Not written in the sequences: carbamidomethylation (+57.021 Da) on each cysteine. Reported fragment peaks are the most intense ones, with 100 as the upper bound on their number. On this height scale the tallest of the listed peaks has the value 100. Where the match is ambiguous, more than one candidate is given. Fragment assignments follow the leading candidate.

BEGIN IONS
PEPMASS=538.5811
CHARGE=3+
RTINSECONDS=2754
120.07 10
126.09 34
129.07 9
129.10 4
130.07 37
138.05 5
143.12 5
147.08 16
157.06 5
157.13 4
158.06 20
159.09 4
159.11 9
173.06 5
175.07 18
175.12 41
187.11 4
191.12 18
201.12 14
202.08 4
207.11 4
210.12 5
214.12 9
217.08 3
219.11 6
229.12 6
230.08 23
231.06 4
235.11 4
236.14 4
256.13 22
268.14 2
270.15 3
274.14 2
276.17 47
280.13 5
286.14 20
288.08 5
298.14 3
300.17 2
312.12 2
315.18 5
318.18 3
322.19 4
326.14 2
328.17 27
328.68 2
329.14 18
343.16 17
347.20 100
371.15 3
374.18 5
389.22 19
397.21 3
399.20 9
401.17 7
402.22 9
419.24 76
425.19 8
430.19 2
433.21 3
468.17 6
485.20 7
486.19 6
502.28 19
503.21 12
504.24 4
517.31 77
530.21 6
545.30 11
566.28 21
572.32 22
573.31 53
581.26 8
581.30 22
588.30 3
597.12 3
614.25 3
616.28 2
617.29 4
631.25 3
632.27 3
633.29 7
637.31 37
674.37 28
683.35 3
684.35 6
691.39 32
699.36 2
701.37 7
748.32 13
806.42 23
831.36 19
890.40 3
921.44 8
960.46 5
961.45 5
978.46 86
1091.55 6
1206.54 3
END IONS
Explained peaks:
126.09 → immonium K(ac)-17
143.12 → immonium K(ac)
175.12 → y_1
191.12 → a_2
210.12 → y_3(2+)
219.11 → b_2
322.19 → y_2
389.22 → b_3
402.22 → y_3-17
419.24 → y_3
425.19 → b_7(2+)
433.21 → int FK(ac)D
502.28 → y_4-64
504.24 → b_4
530.21 → int K(ac)DED
566.28 → y_4
573.31 → y_5-64
633.29 → b_5
637.31 → y_5
701.37 → y_6-64
748.32 → b_6
831.36 → b_7-18
Candidate: AFK(ac)DEDTQAM(ox)PFR 90%
Mods: acetylation on K3 and oxidation on M10 | Share of listed intensity explained: 31% | Bond coverage: 11 of 12 | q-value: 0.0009 | Organism: Gallus gallus | Measured neutral mass: 1612.721 Da | Stretches of unproven order: A1-F2

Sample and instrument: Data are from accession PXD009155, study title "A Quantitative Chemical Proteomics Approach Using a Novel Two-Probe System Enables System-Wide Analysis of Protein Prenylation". The study covers Homo sapiens and Mus musculus. The peptides come from proteins digested with trypsin. Measurements were performed with Q Exactive as the instrument.